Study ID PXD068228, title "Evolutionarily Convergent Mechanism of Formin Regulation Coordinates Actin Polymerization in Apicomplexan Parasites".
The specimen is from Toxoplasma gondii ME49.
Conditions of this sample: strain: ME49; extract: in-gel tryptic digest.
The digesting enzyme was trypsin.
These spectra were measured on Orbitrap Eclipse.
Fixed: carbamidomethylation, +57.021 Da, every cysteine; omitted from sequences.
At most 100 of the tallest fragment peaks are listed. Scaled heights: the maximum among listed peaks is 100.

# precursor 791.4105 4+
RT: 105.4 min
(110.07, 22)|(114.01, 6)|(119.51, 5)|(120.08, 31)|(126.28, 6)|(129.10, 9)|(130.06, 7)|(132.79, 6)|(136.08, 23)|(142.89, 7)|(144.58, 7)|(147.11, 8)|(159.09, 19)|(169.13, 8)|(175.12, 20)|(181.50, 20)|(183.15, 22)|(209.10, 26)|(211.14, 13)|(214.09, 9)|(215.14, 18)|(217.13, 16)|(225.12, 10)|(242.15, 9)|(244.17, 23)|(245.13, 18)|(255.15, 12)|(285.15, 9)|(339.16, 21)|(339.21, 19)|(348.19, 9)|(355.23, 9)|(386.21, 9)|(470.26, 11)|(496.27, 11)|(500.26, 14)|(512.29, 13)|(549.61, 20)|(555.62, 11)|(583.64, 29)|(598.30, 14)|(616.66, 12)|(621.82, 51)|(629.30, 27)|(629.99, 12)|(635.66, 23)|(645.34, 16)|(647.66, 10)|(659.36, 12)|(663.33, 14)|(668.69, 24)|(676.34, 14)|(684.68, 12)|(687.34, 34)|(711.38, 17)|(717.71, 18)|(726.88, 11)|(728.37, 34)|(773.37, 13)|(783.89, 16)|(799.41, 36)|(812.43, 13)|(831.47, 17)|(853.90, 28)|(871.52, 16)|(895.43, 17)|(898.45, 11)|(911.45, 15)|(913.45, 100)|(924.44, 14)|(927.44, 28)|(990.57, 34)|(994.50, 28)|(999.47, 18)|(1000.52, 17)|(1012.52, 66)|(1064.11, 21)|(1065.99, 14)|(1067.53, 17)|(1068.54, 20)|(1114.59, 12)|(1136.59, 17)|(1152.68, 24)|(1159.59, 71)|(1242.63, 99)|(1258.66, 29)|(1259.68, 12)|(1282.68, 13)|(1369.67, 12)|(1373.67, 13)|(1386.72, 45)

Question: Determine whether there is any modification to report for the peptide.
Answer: Yes, this peptide has oxidation on M9.

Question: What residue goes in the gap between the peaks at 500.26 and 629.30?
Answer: Subtraction gives 129.04, which matches the residue mass of glutamate (E) (129.04).

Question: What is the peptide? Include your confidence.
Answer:
1) HAFEIIHLM[Oxidation]TDKNPIQVFVNAVENGGPR (firm, 99%)

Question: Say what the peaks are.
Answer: 110.07 is imm. H, 120.08 is imm. F, 175.12 is y1, 183.15 is int(PI-CO), 209.10 is b2, 211.14 is int(PI), 242.15 is int(IQ), 255.15 is y2-NH3, 339.21 is int(PIQ), 386.21 is y4, 500.26 is y5, 598.30 is b5, 629.30 is y6, 635.66 is b16+++, 668.69 is b17+++, 711.38 is b6, 717.71 is b18+++, 726.88 is b12++, 728.37 is y7, 783.89 is b13++, 799.41 is y8, 812.43 is b21+++, 895.43 is y9-H2O, 913.45 is y9, 994.50 is y10-H2O, 1012.52 is y10, 1067.53 is b18-NH3++, 1159.59 is y11, 1258.66 is y12, 1369.67 is y13-NH3, 1386.72 is y13

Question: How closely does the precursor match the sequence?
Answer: Theory gives m/z 791.4093; the error is then +1.5 ppm.

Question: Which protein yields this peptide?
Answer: Ribosomal protein RPS5 (RPS5, A0A125YNF9), residues 83 to 110.

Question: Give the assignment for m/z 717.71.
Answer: m/z 717.71 is assigned as b18+++, that is, the first 18 residues (HAFEIIHLMTDKNPIQVF), charge 3+.